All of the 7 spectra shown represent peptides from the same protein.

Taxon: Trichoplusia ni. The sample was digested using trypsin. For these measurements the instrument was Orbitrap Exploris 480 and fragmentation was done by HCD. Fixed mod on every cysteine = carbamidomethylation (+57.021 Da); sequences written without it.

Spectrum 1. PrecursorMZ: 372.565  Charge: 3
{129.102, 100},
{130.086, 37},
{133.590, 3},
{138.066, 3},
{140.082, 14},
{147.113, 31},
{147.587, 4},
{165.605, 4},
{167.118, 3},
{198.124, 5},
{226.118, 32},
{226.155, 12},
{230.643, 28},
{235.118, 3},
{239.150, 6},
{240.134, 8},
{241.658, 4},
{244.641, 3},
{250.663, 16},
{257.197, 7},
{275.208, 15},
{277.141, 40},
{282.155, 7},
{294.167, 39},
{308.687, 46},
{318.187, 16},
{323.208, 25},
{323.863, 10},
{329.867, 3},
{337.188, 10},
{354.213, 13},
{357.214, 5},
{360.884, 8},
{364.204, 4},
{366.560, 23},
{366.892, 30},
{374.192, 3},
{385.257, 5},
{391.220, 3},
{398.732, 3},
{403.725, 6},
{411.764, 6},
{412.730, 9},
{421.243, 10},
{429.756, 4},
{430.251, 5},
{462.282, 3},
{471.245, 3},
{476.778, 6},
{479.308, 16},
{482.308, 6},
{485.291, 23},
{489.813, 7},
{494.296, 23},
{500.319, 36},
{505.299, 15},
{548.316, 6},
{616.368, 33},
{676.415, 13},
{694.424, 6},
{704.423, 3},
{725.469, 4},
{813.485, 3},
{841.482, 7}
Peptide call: HRPPKPQKK (99%)
Annotated peaks: [(129.102, "y1-18"), (130.086, "y1-17"), (147.113, "y1"), (147.587, "b2^2"), (198.124, "int(PQ-28)"), (226.118, "int(PQ)"), (226.155, "int(PK)"), (244.641, "b4^2"), (250.663, "y4^2"), (257.197, "y2-18"), (275.208, "y2"), (277.141, "b2-17"), (294.167, "b2"), (308.687, "b5^2"), (323.208, "int(PPK)"), (354.213, "int(KPQ)"), (357.214, "b6^2"), (366.560, "precursor-18^3"), (366.892, "precursor-17^3"), (374.192, "b3-17"), (385.257, "y3-18"), (391.220, "b3"), (411.764, "y7^2"), (412.730, "b7-17^2"), (421.243, "b7^2"), (471.245, "b4-17"), (476.778, "b8-17^2"), (479.308, "int(RPPK)"), (482.308, "y4-18"), (485.291, "b8^2"), (489.813, "y8^2"), (500.319, "y4"), (548.316, "int(PPKPQ)"), (616.368, "b5"), (676.415, "int(PPKPQK)"), (725.469, "y6"), (813.485, "a7"), (841.482, "b7")]

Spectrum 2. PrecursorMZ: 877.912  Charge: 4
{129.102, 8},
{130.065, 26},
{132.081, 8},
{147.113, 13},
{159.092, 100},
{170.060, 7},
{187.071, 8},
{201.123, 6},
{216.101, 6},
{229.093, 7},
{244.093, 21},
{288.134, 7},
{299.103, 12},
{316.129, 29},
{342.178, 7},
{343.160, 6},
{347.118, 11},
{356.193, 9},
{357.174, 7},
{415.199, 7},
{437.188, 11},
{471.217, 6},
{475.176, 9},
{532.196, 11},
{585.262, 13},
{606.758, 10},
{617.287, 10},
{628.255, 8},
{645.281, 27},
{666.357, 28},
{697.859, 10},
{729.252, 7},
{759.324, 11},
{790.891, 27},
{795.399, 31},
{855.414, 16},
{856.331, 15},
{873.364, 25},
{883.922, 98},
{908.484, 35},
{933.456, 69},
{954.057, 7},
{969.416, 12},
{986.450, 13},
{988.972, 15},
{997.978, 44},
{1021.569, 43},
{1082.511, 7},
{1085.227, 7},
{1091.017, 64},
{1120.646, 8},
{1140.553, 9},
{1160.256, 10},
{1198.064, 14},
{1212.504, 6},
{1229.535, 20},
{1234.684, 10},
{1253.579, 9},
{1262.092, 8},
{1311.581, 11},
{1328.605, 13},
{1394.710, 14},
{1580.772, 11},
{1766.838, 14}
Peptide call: WCQGINNLQDVWEVGEGECNVLLESRFEK (99%)
Annotated peaks: [(129.102, "y1-18"), (147.113, "y1"), (159.092, "Imm-W"), (187.071, "int(GE)"), (229.093, "int(NN)"), (244.093, "int(QD)"), (288.134, "int(WE-28)"), (316.129, "int(WE)"), (342.178, "int(INN)"), (343.160, "int(QDV)"), (347.118, "b2"), (356.193, "int(NLQ)"), (357.174, "int(LQD)"), (415.199, "int(VWE)"), (471.217, "int(NLQD)"), (475.176, "b3"), (532.196, "b4"), (617.287, "a5"), (628.255, "b5-17"), (645.281, "b5"), (666.357, "y5"), (697.859, "y11^2"), (759.324, "b6"), (790.891, "y13^2"), (795.399, "y6"), (855.414, "y14^2"), (873.364, "b7"), (883.922, "y15^2"), (908.484, "y7"), (933.456, "y16^2"), (969.416, "b8-17"), (986.450, "b8"), (988.972, "y17-18^2"), (997.978, "y17^2"), (1021.569, "y8"), (1082.511, "y18-17^2"), (1091.017, "y18^2"), (1120.646, "y9"), (1140.553, "y19^2"), (1198.064, "y20^2"), (1212.504, "b10-17"), (1229.535, "b10"), (1234.684, "y10"), (1253.579, "y21-17^2"), (1262.092, "y21^2"), (1311.581, "b11-17"), (1328.605, "b11"), (1394.710, "y11"), (1580.772, "y13"), (1766.838, "y15")]

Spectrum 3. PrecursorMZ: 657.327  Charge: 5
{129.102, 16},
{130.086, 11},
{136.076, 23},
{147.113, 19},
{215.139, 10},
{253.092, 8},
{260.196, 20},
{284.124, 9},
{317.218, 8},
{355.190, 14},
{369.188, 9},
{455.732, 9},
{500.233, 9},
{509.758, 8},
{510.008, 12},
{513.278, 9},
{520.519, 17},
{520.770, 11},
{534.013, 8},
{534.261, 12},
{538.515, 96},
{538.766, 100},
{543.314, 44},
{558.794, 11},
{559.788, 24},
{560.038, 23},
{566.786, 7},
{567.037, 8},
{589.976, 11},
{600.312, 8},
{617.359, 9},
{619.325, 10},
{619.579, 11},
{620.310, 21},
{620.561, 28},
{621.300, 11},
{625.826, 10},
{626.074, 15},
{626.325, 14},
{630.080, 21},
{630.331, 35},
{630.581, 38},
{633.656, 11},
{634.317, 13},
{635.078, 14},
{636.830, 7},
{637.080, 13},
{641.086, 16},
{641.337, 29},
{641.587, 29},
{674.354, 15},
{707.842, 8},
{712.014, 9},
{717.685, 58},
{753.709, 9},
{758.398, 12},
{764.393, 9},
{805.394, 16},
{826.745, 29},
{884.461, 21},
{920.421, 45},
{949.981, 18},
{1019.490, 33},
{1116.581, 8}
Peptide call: QRVESHFDLELRASVMHDIVDMMPEGIK (99%)
Annotated peaks: [(129.102, "y1-18"), (130.086, "y1-17"), (147.113, "y1"), (260.196, "y2"), (284.124, "int(PEG)"), (317.218, "y3"), (369.188, "b6^2"), (500.233, "b8^2"), (513.278, "b4"), (543.314, "y5"), (566.786, "y10^2"), (589.976, "b15^3"), (600.312, "b5"), (621.300, "b10^2"), (633.656, "b16^3"), (674.354, "y6"), (717.685, "b18^3"), (805.394, "y7"), (826.745, "b21^3"), (884.461, "b15^2"), (920.421, "y8"), (949.981, "b16^2"), (1019.490, "y9")]

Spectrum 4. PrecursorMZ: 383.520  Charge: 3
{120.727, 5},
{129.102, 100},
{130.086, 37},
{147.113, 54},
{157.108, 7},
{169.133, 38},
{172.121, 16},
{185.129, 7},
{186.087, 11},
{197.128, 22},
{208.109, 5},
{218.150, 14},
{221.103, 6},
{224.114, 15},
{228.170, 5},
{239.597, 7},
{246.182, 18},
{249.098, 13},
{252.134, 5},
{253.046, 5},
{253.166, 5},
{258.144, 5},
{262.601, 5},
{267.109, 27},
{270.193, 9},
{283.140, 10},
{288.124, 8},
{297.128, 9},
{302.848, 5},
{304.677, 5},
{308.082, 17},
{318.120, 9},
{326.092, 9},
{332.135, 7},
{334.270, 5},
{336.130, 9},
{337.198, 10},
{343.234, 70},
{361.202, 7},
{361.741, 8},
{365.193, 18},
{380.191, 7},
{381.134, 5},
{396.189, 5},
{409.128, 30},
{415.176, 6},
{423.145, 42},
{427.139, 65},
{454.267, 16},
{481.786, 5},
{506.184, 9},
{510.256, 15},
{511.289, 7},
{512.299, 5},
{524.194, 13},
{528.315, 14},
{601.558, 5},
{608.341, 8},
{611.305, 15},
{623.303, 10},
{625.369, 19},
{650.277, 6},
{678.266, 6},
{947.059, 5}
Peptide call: EHCPPGQPVK (90%)
Annotated peaks: [(129.102, "y1-18"), (130.086, "y1-17"), (147.113, "y1"), (169.133, "int(PV-28)"), (172.121, "y3^2"), (186.087, "int(GQ)"), (197.128, "int(PV)"), (228.170, "y2-18"), (246.182, "y2"), (249.098, "b2-18"), (252.134, "int(PPG)"), (262.601, "b4^2"), (267.109, "b2"), (283.140, "int(PGQ)"), (304.677, "y6-17^2"), (343.234, "y3"), (380.191, "int(PPGQ)"), (409.128, "b3-18"), (427.139, "b3"), (454.267, "y4-17"), (506.184, "b4-18"), (510.256, "y9^2"), (511.289, "y5-17"), (524.194, "b4"), (528.315, "y5"), (608.341, "y6-17"), (625.369, "y6"), (678.266, "b6")]

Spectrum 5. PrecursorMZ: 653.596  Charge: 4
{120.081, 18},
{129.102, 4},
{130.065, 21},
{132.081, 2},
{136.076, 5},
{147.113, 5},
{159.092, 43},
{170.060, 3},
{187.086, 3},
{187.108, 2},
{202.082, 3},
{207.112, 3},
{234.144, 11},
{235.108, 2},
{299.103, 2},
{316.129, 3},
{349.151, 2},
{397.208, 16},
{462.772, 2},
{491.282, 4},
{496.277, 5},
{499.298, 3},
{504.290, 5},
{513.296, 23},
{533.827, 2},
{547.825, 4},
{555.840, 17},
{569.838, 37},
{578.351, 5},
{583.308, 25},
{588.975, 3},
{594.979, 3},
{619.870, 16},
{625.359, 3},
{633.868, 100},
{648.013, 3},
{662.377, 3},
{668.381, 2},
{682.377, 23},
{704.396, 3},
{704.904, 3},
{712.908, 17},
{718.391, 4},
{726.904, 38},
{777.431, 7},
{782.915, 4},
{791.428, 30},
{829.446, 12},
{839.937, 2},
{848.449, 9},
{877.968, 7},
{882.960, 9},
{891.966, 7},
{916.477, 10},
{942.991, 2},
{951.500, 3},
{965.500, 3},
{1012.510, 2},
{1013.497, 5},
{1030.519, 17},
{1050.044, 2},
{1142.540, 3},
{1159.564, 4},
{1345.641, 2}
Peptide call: NRLPRSVTTIQWENSFVSVYSK (99%)
Annotated peaks: [(120.081, "Imm-F"), (129.102, "y1-18"), (136.076, "Imm-Y"), (147.113, "y1"), (159.092, "Imm-W"), (187.108, "int(SV)"), (202.082, "int(NS)"), (207.112, "int(SF-28)"), (234.144, "y2"), (235.108, "int(SF)"), (316.129, "int(WE)"), (349.151, "int(NSF)"), (397.208, "y3"), (462.772, "b8^2"), (496.277, "y4"), (504.290, "b9-18^2"), (513.296, "b9^2"), (569.838, "b10^2"), (583.308, "y5"), (594.979, "b15^3"), (625.359, "b11-17^2"), (633.868, "b11^2"), (682.377, "y6"), (718.391, "b12-17^2"), (726.904, "b12^2"), (782.915, "b13-17^2"), (791.428, "b13^2"), (829.446, "y7"), (839.937, "b14-17^2"), (848.449, "b14^2"), (882.960, "b15-18^2"), (891.966, "b15^2"), (916.477, "y8"), (965.500, "b16^2"), (1012.510, "y9-18"), (1013.497, "y9-17"), (1030.519, "y9"), (1050.044, "b18-17^2"), (1142.540, "y10-17"), (1159.564, "y10"), (1345.641, "y11")]

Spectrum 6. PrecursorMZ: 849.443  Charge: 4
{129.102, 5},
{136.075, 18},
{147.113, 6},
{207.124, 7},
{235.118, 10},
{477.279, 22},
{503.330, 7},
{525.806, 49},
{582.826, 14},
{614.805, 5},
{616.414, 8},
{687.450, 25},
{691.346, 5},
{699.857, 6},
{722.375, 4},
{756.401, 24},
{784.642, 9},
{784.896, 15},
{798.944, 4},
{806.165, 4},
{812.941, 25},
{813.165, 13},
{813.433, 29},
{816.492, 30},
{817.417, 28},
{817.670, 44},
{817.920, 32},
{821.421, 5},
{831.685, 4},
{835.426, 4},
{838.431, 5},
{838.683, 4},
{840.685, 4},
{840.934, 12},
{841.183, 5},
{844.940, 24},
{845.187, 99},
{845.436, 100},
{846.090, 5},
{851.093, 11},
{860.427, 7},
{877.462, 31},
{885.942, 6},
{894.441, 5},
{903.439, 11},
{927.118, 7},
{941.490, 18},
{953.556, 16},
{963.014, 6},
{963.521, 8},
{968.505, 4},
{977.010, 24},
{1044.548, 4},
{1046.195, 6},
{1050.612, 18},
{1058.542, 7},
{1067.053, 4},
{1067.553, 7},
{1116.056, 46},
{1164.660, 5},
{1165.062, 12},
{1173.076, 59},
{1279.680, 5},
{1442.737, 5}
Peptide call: SRLNQSQREELGLIEQAYDNPHEALSRIK (99%)
Annotated peaks: [(129.102, "y1-18"), (136.075, "Imm-Y"), (147.113, "y1"), (207.124, "int(PH-28)"), (235.118, "int(PH)"), (477.279, "y8^2"), (503.330, "y4"), (525.806, "y9^2"), (582.826, "y10^2"), (614.805, "b10^2"), (616.414, "y5"), (687.450, "y6"), (691.346, "b12-17^2"), (699.857, "b12^2"), (756.401, "b13^2"), (812.941, "b14^2"), (816.492, "y7"), (821.421, "y14^2"), (844.940, "precursor-18^4"), (845.187, "precursor-17^4"), (845.436, "precursor-17^4 13C"), (860.427, "b22^3"), (877.462, "b15^2"), (885.942, "y15^2"), (903.439, "b23^3"), (927.118, "b24^3"), (941.490, "b16^2"), (953.556, "y8"), (968.505, "b17-17^2"), (977.010, "b17^2"), (1050.612, "y9"), (1058.542, "b18^2"), (1116.056, "b19^2"), (1173.076, "b20^2"), (1279.680, "y11"), (1442.737, "y12")]

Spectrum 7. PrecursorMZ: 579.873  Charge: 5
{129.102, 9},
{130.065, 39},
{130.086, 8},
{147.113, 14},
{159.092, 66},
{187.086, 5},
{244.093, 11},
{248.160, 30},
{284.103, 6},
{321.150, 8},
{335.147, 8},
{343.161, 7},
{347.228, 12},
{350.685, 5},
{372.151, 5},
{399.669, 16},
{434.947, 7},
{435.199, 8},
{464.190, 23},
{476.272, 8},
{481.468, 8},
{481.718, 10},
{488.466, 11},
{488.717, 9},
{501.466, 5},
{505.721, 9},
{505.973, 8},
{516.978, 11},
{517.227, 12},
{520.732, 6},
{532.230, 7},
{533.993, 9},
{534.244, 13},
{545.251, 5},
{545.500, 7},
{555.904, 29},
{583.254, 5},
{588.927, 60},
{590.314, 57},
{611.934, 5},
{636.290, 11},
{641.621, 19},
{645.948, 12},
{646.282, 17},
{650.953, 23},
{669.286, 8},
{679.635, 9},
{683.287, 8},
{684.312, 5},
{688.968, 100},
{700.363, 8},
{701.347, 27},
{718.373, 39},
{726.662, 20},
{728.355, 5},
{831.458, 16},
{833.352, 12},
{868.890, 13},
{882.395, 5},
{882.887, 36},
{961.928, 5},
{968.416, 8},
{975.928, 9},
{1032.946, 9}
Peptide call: CRSQHEELCHRDGVWNLQNEVTK (99%)
Annotated peaks: [(129.102, "y1-18"), (130.086, "y1-17"), (147.113, "y1"), (159.092, "Imm-W"), (244.093, "int(NE)"), (248.160, "y2"), (335.147, "b5^2"), (343.161, "int(NEV)"), (347.228, "y3"), (350.685, "y6-18^2"), (372.151, "int(QNE)"), (399.669, "b6^2"), (464.190, "b7^2"), (476.272, "y4"), (520.732, "b8^2"), (532.230, "b4"), (555.904, "b13^3"), (588.927, "b14^3"), (590.314, "y5"), (650.953, "b15^3"), (669.286, "b5"), (688.968, "b16^3"), (700.363, "y6-18"), (701.347, "y6-17"), (718.373, "y6"), (726.662, "b17^3"), (831.458, "y7"), (833.352, "b13^2"), (882.887, "b14^2"), (975.928, "b15^2"), (1032.946, "b16^2")]

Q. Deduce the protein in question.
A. Pre-mRNA-processing-splicing factor 8 (LOC113502029, A0A7E5WFK0).